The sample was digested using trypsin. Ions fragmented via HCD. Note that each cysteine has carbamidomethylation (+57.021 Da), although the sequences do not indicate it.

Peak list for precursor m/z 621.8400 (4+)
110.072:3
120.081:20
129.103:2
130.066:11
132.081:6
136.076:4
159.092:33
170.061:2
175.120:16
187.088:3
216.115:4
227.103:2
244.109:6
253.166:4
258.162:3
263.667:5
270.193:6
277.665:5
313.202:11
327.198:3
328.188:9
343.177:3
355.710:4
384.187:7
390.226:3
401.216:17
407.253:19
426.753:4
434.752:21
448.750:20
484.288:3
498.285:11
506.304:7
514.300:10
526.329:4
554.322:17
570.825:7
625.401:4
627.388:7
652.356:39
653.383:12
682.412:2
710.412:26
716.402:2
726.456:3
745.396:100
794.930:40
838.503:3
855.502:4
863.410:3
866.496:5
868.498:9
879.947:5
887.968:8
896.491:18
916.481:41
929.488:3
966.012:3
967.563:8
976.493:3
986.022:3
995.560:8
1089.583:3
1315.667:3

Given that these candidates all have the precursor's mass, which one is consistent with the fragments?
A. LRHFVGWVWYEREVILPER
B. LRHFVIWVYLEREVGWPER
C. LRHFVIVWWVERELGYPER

Option A, LRHFVGWVWYEREVILPER. How many b and y ions does each candidate match? 28 for A, 10 for B and 11 for C.

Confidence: secure
Peak labels:
| m/z | ion |
|---|---|
| 110.07 | Imm-H |
| 120.08 | Imm-F |
| 136.08 | Imm-Y |
| 159.09 | Imm-W |
| 175.12 | y1+ |
| 216.12 | internal-GW-CO |
| 227.10 | internal-PE |
| 244.11 | internal-GW |
| 253.17 | b2-NH3+ |
| 270.19 | b2+ |
| 277.67 | b4++ |
| 327.20 | b5++ |
| 343.18 | internal-VGW |
| 355.71 | b6++ |
| 384.19 | y3-NH3+ |
| 390.23 | b3-NH3+ |
| 401.22 | y3+ |
| 407.25 | b3+ |
| 448.75 | b7++ |
| 498.29 | b8++ |
| 506.30 | y8++ |
| 514.30 | y4+ |
| 526.33 | a4+ |
| 554.32 | b4+ |
| 570.83 | y9++ |
| 627.39 | y5+ |
| 652.36 | y10++ |
| 710.41 | b6+ |
| 726.46 | y6+ |
| 745.40 | y11++ |
| 794.93 | y12++ |
| 855.50 | y7+ |
| 868.50 | a7+ |
| 879.95 | b13++ |
| 887.97 | y13++ |
| 896.49 | b7+ |
| 916.48 | y14++ |
| 929.49 | b14++ |
| 966.01 | y15++ |
| 967.56 | a8+ |
| 986.02 | b15++ |
| 995.56 | b8+ |